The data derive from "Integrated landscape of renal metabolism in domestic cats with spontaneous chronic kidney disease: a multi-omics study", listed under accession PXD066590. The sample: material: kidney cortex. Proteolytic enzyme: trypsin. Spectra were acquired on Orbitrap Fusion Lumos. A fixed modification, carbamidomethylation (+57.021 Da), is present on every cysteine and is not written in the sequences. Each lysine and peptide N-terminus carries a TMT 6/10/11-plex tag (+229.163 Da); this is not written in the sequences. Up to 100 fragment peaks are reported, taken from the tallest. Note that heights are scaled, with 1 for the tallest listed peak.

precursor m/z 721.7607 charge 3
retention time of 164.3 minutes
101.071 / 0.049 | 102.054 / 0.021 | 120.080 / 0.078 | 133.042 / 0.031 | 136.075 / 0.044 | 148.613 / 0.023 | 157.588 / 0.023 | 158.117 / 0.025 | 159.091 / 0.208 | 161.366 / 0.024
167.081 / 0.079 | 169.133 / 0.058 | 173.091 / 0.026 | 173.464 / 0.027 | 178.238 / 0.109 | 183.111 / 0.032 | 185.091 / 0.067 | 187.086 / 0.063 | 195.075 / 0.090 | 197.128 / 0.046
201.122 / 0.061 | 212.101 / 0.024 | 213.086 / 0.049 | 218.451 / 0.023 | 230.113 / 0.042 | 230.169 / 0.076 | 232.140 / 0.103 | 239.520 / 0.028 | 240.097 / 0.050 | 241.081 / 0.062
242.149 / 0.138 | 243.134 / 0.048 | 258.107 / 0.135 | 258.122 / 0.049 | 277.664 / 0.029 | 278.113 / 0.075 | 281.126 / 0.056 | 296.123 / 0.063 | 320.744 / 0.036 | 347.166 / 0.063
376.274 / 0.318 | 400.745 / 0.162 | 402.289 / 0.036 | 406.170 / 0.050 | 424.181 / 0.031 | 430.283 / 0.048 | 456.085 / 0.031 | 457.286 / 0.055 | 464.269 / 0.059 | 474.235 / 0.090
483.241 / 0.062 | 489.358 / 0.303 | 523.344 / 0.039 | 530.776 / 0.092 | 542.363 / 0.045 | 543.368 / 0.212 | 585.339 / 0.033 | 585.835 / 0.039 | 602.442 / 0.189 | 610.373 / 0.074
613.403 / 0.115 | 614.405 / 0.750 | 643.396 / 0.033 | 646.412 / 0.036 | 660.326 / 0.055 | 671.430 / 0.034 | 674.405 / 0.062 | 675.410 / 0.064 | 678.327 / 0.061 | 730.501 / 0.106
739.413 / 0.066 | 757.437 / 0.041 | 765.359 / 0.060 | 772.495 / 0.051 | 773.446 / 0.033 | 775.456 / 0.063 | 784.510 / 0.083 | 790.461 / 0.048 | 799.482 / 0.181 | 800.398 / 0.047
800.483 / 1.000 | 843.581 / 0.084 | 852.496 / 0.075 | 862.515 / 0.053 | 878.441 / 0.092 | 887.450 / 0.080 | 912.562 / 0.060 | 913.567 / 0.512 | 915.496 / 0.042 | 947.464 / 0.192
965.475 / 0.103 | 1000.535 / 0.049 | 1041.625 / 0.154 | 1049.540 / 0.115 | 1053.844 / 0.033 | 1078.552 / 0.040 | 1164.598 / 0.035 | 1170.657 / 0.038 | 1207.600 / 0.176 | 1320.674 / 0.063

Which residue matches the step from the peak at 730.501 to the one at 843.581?
The gap is 113.080, which matches leucine or isoleucine (L/I), residue mass 113.084.

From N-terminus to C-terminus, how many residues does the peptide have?
Peptide length = 15 residues.

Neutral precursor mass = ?
The value is 2162.260 Da, the product of (m/z − 1.00728) and 3.

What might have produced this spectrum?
{"EFGDSLSLEILQIIK": 0.99}

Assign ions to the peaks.
imm(Q) 101.071
imm(E) 102.054
imm(F) 120.080
tag ion 230.169
y(1)+ 376.274
y(2)+ 489.358
y(3)+ 602.442
b(4)+ 678.327
y(4)+ 730.501
b(5)+ 765.359
y(5)+ 843.581
b(6)+ 878.441
b(7)-H2O+ 947.464
b(7)+ 965.475
b(8)+ 1078.552
b(9)+ 1207.600
b(10)+ 1320.674

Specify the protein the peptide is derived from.
Signal recognition particle subunit SRP68 (SRP68, A0ABI7XYM5), residues 222 to 236.

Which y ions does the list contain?
y1, y2, y3, y4 and y5.

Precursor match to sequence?
The m/z calculates to 721.7607, so the error is -0.1 ppm.